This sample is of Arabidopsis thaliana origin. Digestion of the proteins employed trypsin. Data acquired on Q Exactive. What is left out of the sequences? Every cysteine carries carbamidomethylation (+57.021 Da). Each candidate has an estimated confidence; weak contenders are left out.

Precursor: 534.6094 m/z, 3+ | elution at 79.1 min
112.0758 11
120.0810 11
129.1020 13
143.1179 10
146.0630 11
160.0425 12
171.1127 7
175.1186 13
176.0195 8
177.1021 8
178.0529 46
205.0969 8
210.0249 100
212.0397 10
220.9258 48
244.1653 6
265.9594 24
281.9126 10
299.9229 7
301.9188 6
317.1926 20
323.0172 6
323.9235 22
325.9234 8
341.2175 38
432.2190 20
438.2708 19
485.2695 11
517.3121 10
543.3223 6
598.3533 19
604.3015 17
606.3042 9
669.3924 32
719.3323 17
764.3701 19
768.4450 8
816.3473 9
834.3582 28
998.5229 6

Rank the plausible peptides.
1. KADIGIAVDDATDAAR (99%)

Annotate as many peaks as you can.
175.1186 [y1], 317.1926 [y3], 341.2175 [int(GIAV)], 432.2190 [y4], 485.2695 [b5], 598.3533 [b6], 604.3015 [y6], 669.3924 [b7], 719.3323 [y7], 816.3473 [y8-H2O], 834.3582 [y8], 998.5229 [b10]

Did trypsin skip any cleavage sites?
1, located after K1.

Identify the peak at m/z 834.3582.
It is y8 at m/z 834.3582: the last 8 residues (DDATDAAR), charge 1+.

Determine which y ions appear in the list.
y1, y3, y4, y6, y7 and y8.

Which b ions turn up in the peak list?
b5, b6, b7 and b10.